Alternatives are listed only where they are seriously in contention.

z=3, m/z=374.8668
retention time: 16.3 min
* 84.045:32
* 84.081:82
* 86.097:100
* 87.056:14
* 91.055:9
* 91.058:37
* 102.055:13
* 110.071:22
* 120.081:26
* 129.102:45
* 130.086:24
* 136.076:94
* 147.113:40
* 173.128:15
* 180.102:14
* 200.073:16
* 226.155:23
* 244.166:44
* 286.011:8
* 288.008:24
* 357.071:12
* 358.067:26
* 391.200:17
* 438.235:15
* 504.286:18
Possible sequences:
#1 KPETYLM(ox)PK | very high, 99%
Chemical formula: C51H83N11O15S
Error: -0.5 ppm
Explained intensity: 71%
Cleavages seen: 5 of 8
Neutral mass: 1121.579 Da
Ion assignments: 84.045 -> immonium E-H2O; 84.081 -> immonium K-NH3; 86.097 -> immonium L/I; 102.055 -> immonium E; 129.102 -> y1-H2O; 130.086 -> y1-NH3; 136.076 -> immonium Y; 147.113 -> y1; 226.155 -> b2; 244.166 -> y2; 391.200 -> y3; 438.235 -> b4-H2O; 504.286 -> y4

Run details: The sample under study is from Homo sapiens. Sample conditions: material: neutrophil extracellular trap proteins (nuclease-released); treatment: A23187 (calcium ionophore); dose: 3.8 µM; time: 4 h stimulation; medium: RPMI 1640 with 2% human AB serum. Digest: trypsin. Recorded on Q Exactive.